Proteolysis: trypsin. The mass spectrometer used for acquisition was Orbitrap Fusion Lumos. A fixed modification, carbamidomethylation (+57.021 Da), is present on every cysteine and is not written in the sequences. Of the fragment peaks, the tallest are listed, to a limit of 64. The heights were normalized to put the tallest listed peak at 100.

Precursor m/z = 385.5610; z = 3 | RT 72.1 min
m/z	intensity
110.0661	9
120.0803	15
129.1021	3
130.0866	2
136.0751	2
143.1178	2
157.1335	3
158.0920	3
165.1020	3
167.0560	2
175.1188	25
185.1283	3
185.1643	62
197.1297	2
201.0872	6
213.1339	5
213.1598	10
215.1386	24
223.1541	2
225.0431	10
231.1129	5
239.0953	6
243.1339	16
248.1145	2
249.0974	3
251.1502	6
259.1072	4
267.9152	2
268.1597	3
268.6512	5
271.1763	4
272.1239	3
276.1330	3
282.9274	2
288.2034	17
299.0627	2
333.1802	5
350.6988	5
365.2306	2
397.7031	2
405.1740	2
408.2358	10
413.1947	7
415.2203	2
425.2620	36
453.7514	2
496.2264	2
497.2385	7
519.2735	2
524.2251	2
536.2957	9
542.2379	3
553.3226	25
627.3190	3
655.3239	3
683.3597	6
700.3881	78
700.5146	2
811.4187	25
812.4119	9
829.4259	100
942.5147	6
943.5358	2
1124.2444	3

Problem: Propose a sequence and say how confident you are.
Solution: LVIEFQHLR, 99%

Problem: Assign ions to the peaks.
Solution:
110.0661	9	unassigned
120.0803	15	imm F
129.1021	3	unassigned
130.0866	2	unassigned
136.0751	2	unassigned
143.1178	2	unassigned
157.1335	3	unassigned
158.0920	3	y1-17
165.1020	3	unassigned
167.0560	2	unassigned
175.1188	25	y1
185.1283	3	unassigned
185.1643	62	a2
197.1297	2	unassigned
201.0872	6	unassigned
213.1339	5	y3^2
213.1598	10	b2
215.1386	24	internal IE-28
223.1541	2	internal HL-28
225.0431	10	unassigned
231.1129	5	unassigned
239.0953	6	unassigned
243.1339	16	internal IE
248.1145	2	unassigned
249.0974	3	unassigned
251.1502	6	internal HL
259.1072	4	unassigned
267.9152	2	unassigned
268.1597	3	unassigned
268.6512	5	y4-17^2
271.1763	4	y2-17
272.1239	3	unassigned
276.1330	3	internal FQ
282.9274	2	unassigned
288.2034	17	y2
299.0627	2	unassigned
333.1802	5	unassigned
350.6988	5	y5^2
365.2306	2	unassigned
397.7031	2	unassigned
405.1740	2	internal EFQ
408.2358	10	y3-17
413.1947	7	internal FQH
415.2203	2	y6^2
425.2620	36	y3
453.7514	2	unassigned
496.2264	2	unassigned
497.2385	7	unassigned
519.2735	2	unassigned
524.2251	2	unassigned
536.2957	9	y4-17
542.2379	3	internal EFQH
553.3226	25	y4
627.3190	3	unassigned
655.3239	3	unassigned
683.3597	6	y5-17
700.3881	78	y5
700.5146	2	unassigned
811.4187	25	y6-18
812.4119	9	y6-17
829.4259	100	y6
942.5147	6	y7
943.5358	2	unassigned
1124.2444	3	unassigned

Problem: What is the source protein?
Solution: V-type proton ATPase subunit (g.28642, A0A1B6F5M7, Cuerna arida), residues 76 to 84.